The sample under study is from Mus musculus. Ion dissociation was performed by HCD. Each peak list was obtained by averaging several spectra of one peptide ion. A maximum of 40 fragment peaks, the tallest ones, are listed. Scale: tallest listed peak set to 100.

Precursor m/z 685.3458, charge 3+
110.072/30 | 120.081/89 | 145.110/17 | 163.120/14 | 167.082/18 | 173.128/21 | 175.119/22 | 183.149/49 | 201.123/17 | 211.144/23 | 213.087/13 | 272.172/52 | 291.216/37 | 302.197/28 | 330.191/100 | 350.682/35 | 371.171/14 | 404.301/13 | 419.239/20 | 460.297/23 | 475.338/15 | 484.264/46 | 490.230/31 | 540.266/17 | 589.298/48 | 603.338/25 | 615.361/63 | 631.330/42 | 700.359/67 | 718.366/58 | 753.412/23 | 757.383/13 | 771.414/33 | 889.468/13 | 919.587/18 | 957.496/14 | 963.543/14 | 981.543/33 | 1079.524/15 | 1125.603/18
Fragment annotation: 175.12 is y1 +R, 272.17 is y2 +P, 419.24 is y3 +F, 615.36 is y5 +PV, 1079.52 is y9, 540.27 is y9 2+, 330.19 is b3 +(+144.10)-GGA, 484.26 is b5 +PG, 631.33 is b6 +F, 718.37 is b7 +S, 771.41 is y7-H3PO4, 981.54 is y9-H3PO4, 1125.60 is y11-H3PO4, 700.36 is b7-H2O, 957.50 is b10-H2O, 302.20 is a3, 603.34 is a6, 173.13 is internal SL-CO, 183.15 is internal PL-CO, 201.12 is internal SL, 211.14 is internal PL, 120.08 is imm F, 145.11 is tag ion
Sequences that fit:
#1 (+144.10)-GGAPGFSLGSPLSS(+79.97)PVFPR, probability 80%
#2 (+144.10)-GGAPGFSLGSPLS(+79.97)SPVFPR, probability 15%
Localization is not certain.
Taxon: Mus musculus